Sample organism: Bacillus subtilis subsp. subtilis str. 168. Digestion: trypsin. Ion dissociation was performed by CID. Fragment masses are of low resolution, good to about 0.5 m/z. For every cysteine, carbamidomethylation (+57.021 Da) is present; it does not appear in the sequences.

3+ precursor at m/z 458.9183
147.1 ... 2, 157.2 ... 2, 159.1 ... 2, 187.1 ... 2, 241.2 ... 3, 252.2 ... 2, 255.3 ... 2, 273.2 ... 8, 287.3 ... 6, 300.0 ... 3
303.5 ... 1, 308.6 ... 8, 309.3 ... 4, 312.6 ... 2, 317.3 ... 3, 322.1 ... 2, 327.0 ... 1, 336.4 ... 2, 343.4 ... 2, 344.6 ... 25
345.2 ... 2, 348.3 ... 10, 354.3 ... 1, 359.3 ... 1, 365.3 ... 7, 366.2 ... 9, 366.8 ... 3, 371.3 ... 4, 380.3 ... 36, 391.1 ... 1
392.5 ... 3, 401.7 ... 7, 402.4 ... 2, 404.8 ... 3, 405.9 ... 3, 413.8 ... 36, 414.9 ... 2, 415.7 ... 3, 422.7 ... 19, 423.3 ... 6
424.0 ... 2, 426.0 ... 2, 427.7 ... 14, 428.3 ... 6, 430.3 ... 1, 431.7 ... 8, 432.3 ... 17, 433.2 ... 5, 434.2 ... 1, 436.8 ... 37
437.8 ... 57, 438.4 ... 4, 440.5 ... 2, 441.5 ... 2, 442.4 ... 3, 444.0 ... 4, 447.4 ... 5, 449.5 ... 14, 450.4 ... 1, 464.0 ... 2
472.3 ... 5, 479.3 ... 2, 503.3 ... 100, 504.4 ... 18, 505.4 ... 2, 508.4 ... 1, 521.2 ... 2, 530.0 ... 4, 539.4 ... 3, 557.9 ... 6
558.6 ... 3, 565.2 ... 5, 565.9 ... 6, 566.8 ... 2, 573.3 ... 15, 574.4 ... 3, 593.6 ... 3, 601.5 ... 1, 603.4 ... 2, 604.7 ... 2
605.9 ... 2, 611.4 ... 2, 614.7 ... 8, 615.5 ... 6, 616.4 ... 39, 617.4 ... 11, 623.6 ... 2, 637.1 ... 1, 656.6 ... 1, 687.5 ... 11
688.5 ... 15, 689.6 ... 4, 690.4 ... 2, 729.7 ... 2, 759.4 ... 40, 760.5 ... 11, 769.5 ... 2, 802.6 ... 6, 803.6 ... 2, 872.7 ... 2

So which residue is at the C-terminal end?
K, that is, lysine.

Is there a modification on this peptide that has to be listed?
Yes. Reportable: oxidation on M1.

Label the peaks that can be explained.
503.3 y5, 759.4 b7, 616.4 y6, 436.8 b8²⁺, 380.3 b7²⁺, 344.6 y7²⁺ or b6²⁺, 504.4 y5 13C, 432.3 y4, 573.3 b5, 688.5 b6, 427.7 b8-H2O²⁺, 760.5 b7 13C, 687.5 y7, 617.4 y6 13C, 557.9 y11²⁺, 802.6 y8, 472.3 b9²⁺, 433.2 y4 13C, 530.0 b10²⁺, 689.6 b6 13C, 574.4 b5 13C, 317.3 y3, 803.6 y8 13C

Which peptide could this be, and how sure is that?
M(ox)LRGVDALADAVK
Chance of being right: 99%